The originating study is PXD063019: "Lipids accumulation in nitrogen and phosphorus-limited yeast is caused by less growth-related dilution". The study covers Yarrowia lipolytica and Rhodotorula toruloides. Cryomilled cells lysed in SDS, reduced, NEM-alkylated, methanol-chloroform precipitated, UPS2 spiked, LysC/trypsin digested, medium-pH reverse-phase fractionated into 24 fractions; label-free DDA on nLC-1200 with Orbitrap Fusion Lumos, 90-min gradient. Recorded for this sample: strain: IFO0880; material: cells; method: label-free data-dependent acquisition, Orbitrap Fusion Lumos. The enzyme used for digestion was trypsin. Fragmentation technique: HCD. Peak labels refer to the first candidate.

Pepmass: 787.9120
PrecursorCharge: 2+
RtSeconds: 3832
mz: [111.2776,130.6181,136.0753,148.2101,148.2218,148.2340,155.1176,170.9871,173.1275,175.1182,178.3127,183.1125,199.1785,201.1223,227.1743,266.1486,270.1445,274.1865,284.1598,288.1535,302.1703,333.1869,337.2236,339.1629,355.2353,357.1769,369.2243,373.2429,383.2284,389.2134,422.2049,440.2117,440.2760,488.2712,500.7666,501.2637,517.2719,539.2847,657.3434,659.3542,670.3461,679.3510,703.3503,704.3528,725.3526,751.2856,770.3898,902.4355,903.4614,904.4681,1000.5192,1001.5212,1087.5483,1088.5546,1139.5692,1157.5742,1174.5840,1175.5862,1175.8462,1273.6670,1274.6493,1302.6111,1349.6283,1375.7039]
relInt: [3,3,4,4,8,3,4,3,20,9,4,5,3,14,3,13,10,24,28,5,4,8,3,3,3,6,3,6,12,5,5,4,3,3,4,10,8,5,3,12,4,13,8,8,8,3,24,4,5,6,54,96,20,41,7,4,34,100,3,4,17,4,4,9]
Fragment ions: 1000.5192 -> y8, 1174.5840 -> y10, 284.1598 -> b3-H2O, 274.1865 -> y2, 1087.5483 -> y9, 173.1275 -> a2, 201.1223 -> b2, 383.2284 -> b4-H2O, 270.1445 -> internal-STV-H2O, 175.1182 -> y1, 517.2719 -> y4, 703.3503 -> y5, 183.1125 -> b2-H2O, 288.1535 -> internal-STV, 389.2134 -> y3, 903.4614 -> y7, 500.7666 -> y8²⁺, 302.1703 -> b3, 488.2712 -> b5
Match: LSTVSSPSLWQDVR
Certainty: 99%
Modified residues: none
Formula: C69H111N19O23
Calculated monoisotopic mass: 1573.8100 Da
Precursor error: -0.4 ppm
Matched intensity: 36%
Cleavages seen: 11 of 13
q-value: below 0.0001
Protein: Ubiquitin-like domain-containing protein (FGENESH: predicted gene_18.84, A0A0K3CS56)
Location: 212-225
Protein's organism: Rhodotorula toruloides